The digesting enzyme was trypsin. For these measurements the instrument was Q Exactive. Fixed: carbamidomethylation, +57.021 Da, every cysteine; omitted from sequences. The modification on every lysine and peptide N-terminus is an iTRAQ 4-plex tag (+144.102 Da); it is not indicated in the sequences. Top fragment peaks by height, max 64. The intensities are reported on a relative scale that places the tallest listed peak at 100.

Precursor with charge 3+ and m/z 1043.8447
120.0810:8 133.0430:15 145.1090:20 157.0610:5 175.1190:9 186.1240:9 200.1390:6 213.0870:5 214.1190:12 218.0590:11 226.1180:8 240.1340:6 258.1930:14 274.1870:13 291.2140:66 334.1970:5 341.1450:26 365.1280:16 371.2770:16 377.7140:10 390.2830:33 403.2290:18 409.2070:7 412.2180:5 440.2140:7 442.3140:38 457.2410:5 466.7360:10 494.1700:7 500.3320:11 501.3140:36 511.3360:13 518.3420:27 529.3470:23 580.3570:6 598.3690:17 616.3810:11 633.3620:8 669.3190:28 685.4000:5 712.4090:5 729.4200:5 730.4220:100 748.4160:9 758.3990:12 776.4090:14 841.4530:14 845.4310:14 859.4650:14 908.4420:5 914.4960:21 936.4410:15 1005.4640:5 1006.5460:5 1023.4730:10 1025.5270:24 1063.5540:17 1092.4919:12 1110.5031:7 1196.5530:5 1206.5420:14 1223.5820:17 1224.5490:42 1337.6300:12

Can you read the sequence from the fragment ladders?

The precursor m/z of 1043.8447 at charge 3+ translates to a neutral mass of 3128.512 Da.

In the y series, reading runs from the C-terminus and begins at water plus a proton (19.018):
y1 291.2140: +272.1962 = K(+144.10)
y2 390.2830: +99.0690 = V
y3 518.3420: +128.0590 = Q
y5 730.4220: +212.0800 = a gap that could be D + P
y6 859.4650: +129.0430 = E
y8 1063.5540: +204.0890 = a gap that could be F + G
y9 1223.5820: +160.0280 = C(+57.02)
Between the last y ion and the whole peptide (MH+): 1905.94 = a stretch that the mass alone does not identify

b series, read from the N-terminus, beginning at a proton (1.007):
b1 258.1930: +257.1857 = L/I with the terminal +144.10
b2 371.2770: +113.0840 = L/I
b3 442.3140: +71.0370 = A
b4 529.3470: +87.0330 = S
b5 616.3810: +87.0340 = S
b6 776.4090: +160.0280 = C(+57.02)
b7 936.4410: +160.0320 = C(+57.02)
b8 1023.4730: +87.0320 = S
b9 1110.5031: +87.0301 = S
b10 1224.5490: +114.0459 = N
b11 1337.6300: +113.0810 = L/I

The complement of y 1223.5820 lies 569.31 from b 1337.6300: a stretch that the mass alone does not identify

These steps get as far as LLASSCCSSNL<569.31>C<204.0890>E<212.0800>QVK, leaving the gaps open. Leu and Ile weigh the same, so both are written L.

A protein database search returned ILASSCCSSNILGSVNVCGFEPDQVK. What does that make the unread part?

569.31 = LGSVNV (calculated 569.317)
204.0890 = GF (calculated 204.090)
212.0800 = PD (calculated 212.080)
Whole peptide: calculated 3128.518 Da, measured 3128.512.

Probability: 99%
Explained peaks: 291.2140 -> y1, 390.2830 -> y2, 518.3420 -> y3, 730.4220 -> y5, 859.4650 -> y6, 1063.5540 -> y8, 1223.5820 -> y9, 258.1930 -> b1, 371.2770 -> b2, 442.3140 -> b3, 529.3470 -> b4, 616.3810 -> b5, 776.4090 -> b6, 936.4410 -> b7, 1023.4730 -> b8, 1110.5031 -> b9, 1224.5490 -> b10, 1337.6300 -> b11, 274.1870 -> y1-NH3, 500.3320 -> y3-H2O, 501.3140 -> y3-NH3, 712.4090 -> y5-H2O, 841.4530 -> y6-H2O, 511.3360 -> b4-H2O, 598.3690 -> b5-H2O, 758.3990 -> b6-H2O, 1005.4640 -> b8-H2O, 1092.4919 -> b9-H2O, 1206.5420 -> b10-H2O, 748.4160 -> a6, 908.4420 -> a7, 1196.5530 -> a10, 186.1240 -> internal VN-CO, 213.0870 -> internal PD, 214.1190 -> internal VN, 218.0590 -> internal CG, 341.1450 -> internal PDQ, 365.1280 -> internal CGF, 440.2140 -> internal PDQV, 494.1700 -> internal CGFE, 120.0810 -> Imm-F, 133.0430 -> Imm-C(cam), 145.1090 -> tag ion